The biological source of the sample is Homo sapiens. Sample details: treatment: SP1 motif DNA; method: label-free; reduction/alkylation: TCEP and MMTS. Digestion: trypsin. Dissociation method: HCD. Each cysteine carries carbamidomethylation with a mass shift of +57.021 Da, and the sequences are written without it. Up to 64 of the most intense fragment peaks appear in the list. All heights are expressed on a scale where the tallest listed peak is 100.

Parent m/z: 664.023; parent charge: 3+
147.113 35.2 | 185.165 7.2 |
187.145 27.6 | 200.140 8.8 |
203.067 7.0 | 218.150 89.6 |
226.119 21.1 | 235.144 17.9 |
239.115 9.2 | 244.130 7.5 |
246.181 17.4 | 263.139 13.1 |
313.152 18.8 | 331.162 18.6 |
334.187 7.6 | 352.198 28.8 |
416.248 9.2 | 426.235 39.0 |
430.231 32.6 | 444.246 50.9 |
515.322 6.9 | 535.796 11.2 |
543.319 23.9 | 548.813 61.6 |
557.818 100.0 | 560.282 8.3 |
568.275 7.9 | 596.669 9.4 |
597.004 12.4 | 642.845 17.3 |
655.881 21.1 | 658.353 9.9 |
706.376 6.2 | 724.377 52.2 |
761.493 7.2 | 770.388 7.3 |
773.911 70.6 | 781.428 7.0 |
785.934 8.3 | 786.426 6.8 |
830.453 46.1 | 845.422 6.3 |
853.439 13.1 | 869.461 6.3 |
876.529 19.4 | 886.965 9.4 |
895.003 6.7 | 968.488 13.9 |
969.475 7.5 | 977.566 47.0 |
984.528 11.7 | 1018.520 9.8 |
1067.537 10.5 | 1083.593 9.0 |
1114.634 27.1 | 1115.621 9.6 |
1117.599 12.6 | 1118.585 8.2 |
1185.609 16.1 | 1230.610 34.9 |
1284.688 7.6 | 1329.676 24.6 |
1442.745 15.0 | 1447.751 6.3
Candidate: SDKLVYVDLLREEPDAK, probability 0.99
Mods: none
Elemental formula: C88H144N22O30
Calculated mass: 1989.0419 Da
Protein match: BCL-6 corepressor (BCOR, Q6W2J9)
Position in protein: 800-816
Measured neutral mass: 1989.047 Da
Residues whose order the peaks leave open: S1-D2, L9-E13, P14-D15
Annotated peaks: y1 147.113, y2-H2O 200.140, b2 203.067, y2 218.150, internal-VY-CO 235.144, internal-DK 244.130, internal-VY 263.139, b3-H2O 313.152, b3 331.162, a4 416.248, b4-H2O 426.235, y4 430.231, b4 444.246, a5 515.322, y9++ 535.796, b5 543.319, y15+++ 596.669, y15+++ isotope 597.004, y11++ 642.845, precursor-NH3+++ 658.353, b6 706.376, y12++ 724.377, y13++ 773.911, y14++ 830.453, b15++ 886.965, y10 1185.609, y11 1284.688, y12 1447.751